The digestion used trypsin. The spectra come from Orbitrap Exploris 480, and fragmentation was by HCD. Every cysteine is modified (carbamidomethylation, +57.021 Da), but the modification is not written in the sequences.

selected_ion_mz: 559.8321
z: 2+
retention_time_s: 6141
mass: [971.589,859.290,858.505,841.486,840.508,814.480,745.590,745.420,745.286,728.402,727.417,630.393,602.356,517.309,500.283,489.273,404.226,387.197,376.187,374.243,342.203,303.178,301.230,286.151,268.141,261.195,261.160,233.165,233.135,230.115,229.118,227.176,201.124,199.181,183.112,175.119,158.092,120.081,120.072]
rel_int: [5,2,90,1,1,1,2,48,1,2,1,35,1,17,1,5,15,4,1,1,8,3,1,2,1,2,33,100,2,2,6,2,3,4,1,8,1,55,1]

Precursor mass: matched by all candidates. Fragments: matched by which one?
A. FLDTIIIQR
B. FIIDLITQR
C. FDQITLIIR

Choice B, FIIDLITQR. Matching the b and y ions to the spectrum gives 6 for A, 12 for B and 2 for C.

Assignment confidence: very high
Interpreted peaks: 120.081: imm. F | 158.092: y1-NH3+ | 175.119: y1+ | 199.181: II-CO internal | 201.124: ID-CO internal | 227.176: II internal | 229.118: ID internal | 230.115: TQ internal | 233.165: a2+ | 261.160: b2+ | 286.151: y2-NH3+ | 303.178: y2+ | 342.203: IID internal | 374.243: b3+ | 387.197: y3-NH3+ | 404.226: y3+ | 489.273: b4+ | 500.283: y4-NH3+ | 517.309: y4+ | 602.356: b5+ | 630.393: y5+ | 727.417: y6-H2O+ | 745.420: y6+ | 841.486: y7-NH3+ | 858.505: y7+ | 971.589: y8+